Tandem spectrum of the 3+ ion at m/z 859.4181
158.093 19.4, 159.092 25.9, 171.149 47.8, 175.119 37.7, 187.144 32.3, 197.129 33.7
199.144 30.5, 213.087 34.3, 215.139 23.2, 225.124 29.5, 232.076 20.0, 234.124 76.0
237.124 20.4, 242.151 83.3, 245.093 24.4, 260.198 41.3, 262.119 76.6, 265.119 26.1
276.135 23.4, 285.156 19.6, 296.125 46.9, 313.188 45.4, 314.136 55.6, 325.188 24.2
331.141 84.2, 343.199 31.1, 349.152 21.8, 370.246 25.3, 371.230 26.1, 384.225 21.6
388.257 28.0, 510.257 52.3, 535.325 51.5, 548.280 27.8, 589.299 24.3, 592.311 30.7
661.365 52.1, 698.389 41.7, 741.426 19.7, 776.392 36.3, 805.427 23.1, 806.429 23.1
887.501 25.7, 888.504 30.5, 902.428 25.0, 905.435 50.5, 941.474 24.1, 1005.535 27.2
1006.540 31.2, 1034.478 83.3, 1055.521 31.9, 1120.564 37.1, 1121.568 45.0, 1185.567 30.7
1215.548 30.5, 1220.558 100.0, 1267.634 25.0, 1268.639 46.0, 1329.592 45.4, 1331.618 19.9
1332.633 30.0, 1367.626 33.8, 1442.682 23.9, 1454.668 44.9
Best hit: IQTYTPDTLTLNC[Carbamidomethyl]NNEYFQIK (99%)
Modified residues: carbamidomethylation on C13
Calculated mass: 2575.2265 Da
Precursor mass error: +2.3 ppm
Intensity explained: 29%
Bonds covered: 11 of 20
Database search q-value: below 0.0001
Protein's organism: Fusobacterium nucleatum
Annotation: b2-NH3 at 225.124, b2 at 242.151, y2 at 260.198, internal-TPD-H2O at 296.125, internal-TPD at 314.136, b3-H2O at 325.188, b3 at 343.199, y3-H2O at 370.246, y3-NH3 at 371.230, y3 at 388.257, y4 at 535.325, b5-H2O at 589.299, y5 at 698.389, b8-H2O at 902.428, y7 at 941.474, y8 at 1055.521, y9 at 1215.548, y10 at 1329.592, y11 at 1442.682
Apparently also in the isolation window: NFSFWEEDINTSAR, charge 2, m/z 858.39; its peaks: y1 at 175.119, b2 at 262.119, b3 at 349.152, y5 at 548.280, y6 at 661.365, y7 at 776.392, y8 at 905.435, y9 at 1034.478, y10 at 1220.558, y11 at 1367.626, y12 at 1454.668

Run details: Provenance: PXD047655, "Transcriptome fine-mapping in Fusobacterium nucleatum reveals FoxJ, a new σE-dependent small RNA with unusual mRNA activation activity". The sample derives from Fusobacterium nucleatum subsp. nucleatum ATCC 23726. Recorded for this sample: strain: ATCC 23726; material: cells; genome: NZ_CP028109.1. The protease used was trypsin. Acquired on Orbitrap Fusion with HCD.